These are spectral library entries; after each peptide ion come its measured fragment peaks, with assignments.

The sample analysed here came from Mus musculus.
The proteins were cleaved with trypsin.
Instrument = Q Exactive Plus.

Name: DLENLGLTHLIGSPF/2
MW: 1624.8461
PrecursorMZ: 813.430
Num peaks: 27
120.081 9 immonium F
129.103 4
136.075 8
137.370 4
146.349 4
150.524 3
201.123 20 a2
212.102 3
215.066 4
229.117 9 b2
238.121 3
257.910 4
263.139 100 y2
284.773 3
328.150 5
443.392 4
472.204 6 b4
522.305 7
586.330 4
601.538 4
635.390 7
862.503 5
993.510 5 b9
1041.573 4 y10
1041.855 5
1106.576 9 b10
1219.665 7 b11
Confidence: 99%

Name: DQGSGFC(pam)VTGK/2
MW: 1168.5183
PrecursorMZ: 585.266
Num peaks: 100
84.045 17 immonium Q-NH3
84.081 37 immonium K-NH3
86.097 38
88.040 32 a1
97.492 3
98.024 6
101.071 11 immonium Q
101.107 3 immonium K
102.055 11
104.053 15
110.071 13
115.050 7
115.086 3
120.081 19 immonium F
129.066 16
129.102 48 y1-H2O
130.086 16 y1-NH3
133.061 100
136.076 57
145.060 3
147.058 11
147.112 29 y1
157.061 7
169.133 6
173.128 3
175.071 7
175.119 18
181.060 3
183.113 3
184.071 6 int(GSG-H2O)
186.123 7 y2-H2O
197.128 8
199.070 3
201.123 12
202.081 4 int(GSG)
203.066 8
204.134 27 y2
209.056 15
210.040 5
215.139 3
216.097 7 a2
219.112 57
226.081 19 b2-H2O
227.066 31 b2-NH3
229.118 7
234.144 7
235.144 17
237.123 6
244.092 50 b2
244.165 21
246.127 3
247.107 3
261.090 3
263.138 3
265.119 3
266.076 4
267.116 48
274.119 8
283.103 3 b3-H2O
284.087 3 b3-NH3
293.153 6
295.112 16
301.113 13 b3
305.181 54 y3
313.121 3
313.160 4
373.185 3
375.168 3 int(C(pam)VT)
399.199 3
404.249 21 y4
426.244 7
445.275 5
452.228 3
488.246 8
493.275 3
518.746 3 y10-H2O++
520.220 3
558.290 3
567.746 6
578.296 30 y5
594.268 3
633.335 8
658.332 10
659.336 16
673.449 3
690.312 3
725.361 10 y6
747.376 10
782.386 20 y7
795.440 17
822.370 3
823.359 3
858.404 7
869.405 11
876.423 24
908.439 11
926.438 48 y9
928.431 4
1007.448 4
1042.600 4
Confidence: 90%